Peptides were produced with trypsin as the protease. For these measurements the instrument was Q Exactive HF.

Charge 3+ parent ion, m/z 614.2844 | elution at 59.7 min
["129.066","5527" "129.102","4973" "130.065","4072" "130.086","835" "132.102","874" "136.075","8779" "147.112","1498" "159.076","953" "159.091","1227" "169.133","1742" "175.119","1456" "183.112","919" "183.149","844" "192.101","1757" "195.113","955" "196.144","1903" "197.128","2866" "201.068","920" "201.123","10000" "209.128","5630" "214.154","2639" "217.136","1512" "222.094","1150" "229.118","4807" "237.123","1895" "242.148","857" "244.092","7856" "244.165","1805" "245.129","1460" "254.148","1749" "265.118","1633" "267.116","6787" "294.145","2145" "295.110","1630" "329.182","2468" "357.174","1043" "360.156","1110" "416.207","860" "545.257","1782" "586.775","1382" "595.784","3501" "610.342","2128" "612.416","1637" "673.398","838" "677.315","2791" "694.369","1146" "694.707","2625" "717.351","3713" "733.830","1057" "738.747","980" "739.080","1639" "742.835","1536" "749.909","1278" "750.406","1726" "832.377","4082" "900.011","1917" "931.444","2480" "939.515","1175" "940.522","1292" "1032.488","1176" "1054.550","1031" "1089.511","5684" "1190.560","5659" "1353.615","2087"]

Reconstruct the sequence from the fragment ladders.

The precursor is at m/z 614.2844, its charge is 3+, and its neutral mass is 1839.831 Da.

y ions: C-terminus first, starting mass water plus a proton (19.018):
y1 147.112: +128.094 = K
y? 717.351: +570.239 = an unassigned stretch
y? 832.377: +115.026 = D
y? 931.444: +99.067 = V
y? 1032.488: +101.044 = T
y? 1089.511: +57.023 = G
y? 1190.560: +101.049 = T
y? 1353.615: +163.055 = Y
Whole peptide (MH+) minus the last y ion: 487.22 = an unassigned stretch

b fragments, read from the N-terminus, starting with one proton (1.007):
b? 129.066: +128.059 = a gap consistent with Q, or A + G
b? 244.092: +115.026 = D
b? 357.174: +113.082 = L/I

Between the cleavages of b 357.174 and y 1353.615, by the precursor mass: 131.06 = M

From these steps alone: {128.059}DLMYTGTVD{570.239}K. L = Leu or Ile.

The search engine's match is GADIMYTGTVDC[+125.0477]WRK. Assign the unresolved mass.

GA weighs 128.059, for the gap of 128.059.
C[+125.0477]WR weighs 570.237, for the gap of 570.239.
Total: 1839.828 Da calculated, 1839.831 Da from the precursor.

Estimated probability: 0.99
Labelled peaks: b2 at 129.066; y1-H2O at 129.102; y1-NH3 at 130.086; imm. Y at 136.075; y1 at 147.112; internal TG at 159.076; imm. W at 159.091; internal TV-H2O at 183.112; internal TV at 201.123; internal DI at 229.118; internal YT-CO at 237.123; b3 at 244.092; internal YT at 265.118; internal MY-CO at 267.116; internal MY at 295.110; a4 at 329.182; b4 at 357.174; internal DIM at 360.156; y8++ at 545.257; y9-H2O++ at 586.775; y9++ at 595.784; y10++ at 677.315; y4 at 717.351; y11-H2O++ at 733.830; y11++ at 742.835; y5 at 832.377; y6 at 931.444; y7 at 1032.488; y8 at 1089.511; y9 at 1190.560; y10 at 1353.615